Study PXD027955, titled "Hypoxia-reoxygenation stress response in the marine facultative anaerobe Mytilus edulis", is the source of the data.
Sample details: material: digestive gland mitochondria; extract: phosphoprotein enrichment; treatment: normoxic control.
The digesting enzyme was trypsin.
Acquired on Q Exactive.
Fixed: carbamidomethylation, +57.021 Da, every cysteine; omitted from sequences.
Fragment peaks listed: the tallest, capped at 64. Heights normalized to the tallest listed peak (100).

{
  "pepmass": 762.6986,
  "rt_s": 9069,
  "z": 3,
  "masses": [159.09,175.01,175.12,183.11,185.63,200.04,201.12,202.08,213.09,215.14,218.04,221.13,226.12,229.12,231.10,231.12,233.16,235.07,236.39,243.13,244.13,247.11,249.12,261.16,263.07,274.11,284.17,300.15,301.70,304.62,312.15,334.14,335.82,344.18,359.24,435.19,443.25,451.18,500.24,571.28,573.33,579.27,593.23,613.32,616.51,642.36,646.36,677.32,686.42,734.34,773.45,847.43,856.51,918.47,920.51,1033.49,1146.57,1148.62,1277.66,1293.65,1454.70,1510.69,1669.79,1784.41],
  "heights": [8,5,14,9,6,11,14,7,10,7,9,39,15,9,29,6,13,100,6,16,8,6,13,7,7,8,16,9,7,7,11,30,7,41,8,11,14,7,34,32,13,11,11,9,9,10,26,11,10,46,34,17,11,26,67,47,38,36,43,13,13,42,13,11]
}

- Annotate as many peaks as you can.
  235.07 → b2
284.17 → y2
300.15 → internal-LDA
334.14 → b3
344.18 → internal-TEL
435.19 → b4
443.25 → internal-VTEL
451.18 → internal-YATD
500.24 → y4
571.28 → y5
613.32 → b6-CH4SO
677.32 → b6
734.34 → y6
847.43 → y7
918.47 → y8
1033.49 → y9
1146.57 → y10
1293.65 → y11
1510.69 → y13

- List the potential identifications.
  * SM(ox)VTELVGCFLDALYATDKH [99%]

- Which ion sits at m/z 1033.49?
  m/z 1033.49 corresponds to y9, i.e. the last 9 residues (DALYATDKH), charge 1+.

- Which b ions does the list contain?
  b2, b3, b4 and b6.